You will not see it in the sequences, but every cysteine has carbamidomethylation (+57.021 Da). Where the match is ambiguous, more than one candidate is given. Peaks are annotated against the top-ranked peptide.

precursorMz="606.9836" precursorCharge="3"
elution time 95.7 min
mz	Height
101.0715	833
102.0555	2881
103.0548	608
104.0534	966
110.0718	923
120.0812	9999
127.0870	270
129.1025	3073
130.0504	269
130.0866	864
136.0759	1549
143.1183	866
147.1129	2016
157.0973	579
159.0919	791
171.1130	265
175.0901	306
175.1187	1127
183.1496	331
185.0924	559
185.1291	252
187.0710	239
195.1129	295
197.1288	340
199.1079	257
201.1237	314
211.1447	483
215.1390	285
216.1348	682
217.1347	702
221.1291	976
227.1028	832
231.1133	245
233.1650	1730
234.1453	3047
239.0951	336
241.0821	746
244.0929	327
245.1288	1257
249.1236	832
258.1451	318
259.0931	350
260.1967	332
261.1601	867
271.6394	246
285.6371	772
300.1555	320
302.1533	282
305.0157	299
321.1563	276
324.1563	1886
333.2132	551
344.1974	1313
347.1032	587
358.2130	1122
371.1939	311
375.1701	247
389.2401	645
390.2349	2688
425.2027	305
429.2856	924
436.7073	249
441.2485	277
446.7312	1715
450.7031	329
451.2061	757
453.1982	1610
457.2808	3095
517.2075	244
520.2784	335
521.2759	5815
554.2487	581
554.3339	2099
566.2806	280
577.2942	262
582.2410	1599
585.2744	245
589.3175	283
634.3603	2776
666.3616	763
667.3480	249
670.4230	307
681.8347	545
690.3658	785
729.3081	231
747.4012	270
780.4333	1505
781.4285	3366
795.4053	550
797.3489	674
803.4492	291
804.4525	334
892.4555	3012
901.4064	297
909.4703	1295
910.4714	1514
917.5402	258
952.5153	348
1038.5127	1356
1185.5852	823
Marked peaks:
- immonium F, 120.0812
- y5, 521.2759
- y7, 781.4285
- b4, 457.2808
- y1-H2O, 129.1025
- y2, 234.1453
- y8-H2O, 892.4555
- immonium E, 102.0555
- y6, 634.3603
- y4, 390.2349
- b5, 554.3339
- y1, 147.1129
- internal PPE, 324.1563
- internal FI-CO, 233.1650
- y8-H2O^2, 446.7312
- internal PPEE, 453.1982
- internal PPEEE, 582.2410
- y8, 910.4714
- b7, 780.4333
- b9, 1038.5127
- internal PFV, 344.1974
- b8, 909.4703
- internal PF, 245.1288
- b3, 358.2130
- immonium M, 104.0534
- a4, 429.2856
- internal FI, 261.1601
- y1-NH3, 130.0866
- internal PE, 227.1028
- b10, 1185.5852
- internal EE-H2O, 241.0821
- internal PF-CO, 217.1347
- y2-H2O, 216.1348
- internal GV, 157.0973
- y3, 333.2132
- y12^2, 681.8347
- b2, 211.1447
- internal EE, 259.0931
- internal VP, 197.1288
- a2, 183.1496
- internal PP, 195.1129
- internal IMG, 302.1533
- internal PFVP, 441.2485
- internal PE-CO, 199.1079
- internal PFVPPE, 667.3480
- internal MGVS, 375.1701
- internal PPEEEF, 729.3081
Putative IDs:
* LPFVPPEEEFIMGVSK (99%)
Theoretical neutral mass: 1817.9274 Da | Intensity explained: 75% | Backbone bonds with an ion: 13 of 15 | Protein match: Integrin beta-1-binding protein 1 (ITGB1BP1, O14713) | Position in protein: 101-116

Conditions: This one is from Homo sapiens. Experimental condition: material: kidney tissue; method: LC-MS/MS, Q Exactive HF. Proteins were cut into peptides with trypsin. Fragmentation was carried out by HCD.